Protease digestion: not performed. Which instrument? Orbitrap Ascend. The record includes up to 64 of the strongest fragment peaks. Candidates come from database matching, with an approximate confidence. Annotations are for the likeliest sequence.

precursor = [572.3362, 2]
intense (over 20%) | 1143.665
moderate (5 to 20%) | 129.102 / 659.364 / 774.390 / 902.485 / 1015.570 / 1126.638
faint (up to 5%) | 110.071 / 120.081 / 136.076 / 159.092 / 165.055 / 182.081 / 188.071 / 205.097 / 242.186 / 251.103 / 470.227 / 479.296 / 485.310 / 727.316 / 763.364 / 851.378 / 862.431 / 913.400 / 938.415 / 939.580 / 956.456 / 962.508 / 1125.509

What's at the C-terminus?
Tryptophan, symbol W.

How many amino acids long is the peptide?
9 residues in total.

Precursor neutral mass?
Applying (m/z − 1.00728) × 2 yields 1142.658 Da.

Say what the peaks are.
205.097  y1 +W
659.364  y5
774.390  y6 +D
902.485  y7 +K
1015.570  y8 +L
242.186  b2 +KL
485.310  b4 +KD
939.580  b8
1143.665  p
159.092  Imm-W

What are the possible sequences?
  KLKDIRNAW: firm

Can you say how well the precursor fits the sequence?
Computed m/z 572.3353, giving +1.6 ppm error.

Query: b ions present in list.
b2, b4 and b8.

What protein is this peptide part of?
mRNA turnover protein 4 homolog (MRTO4, Q9UKD2), residues 52 to 60.

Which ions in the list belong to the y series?
y1, y5, y6, y7 and y8.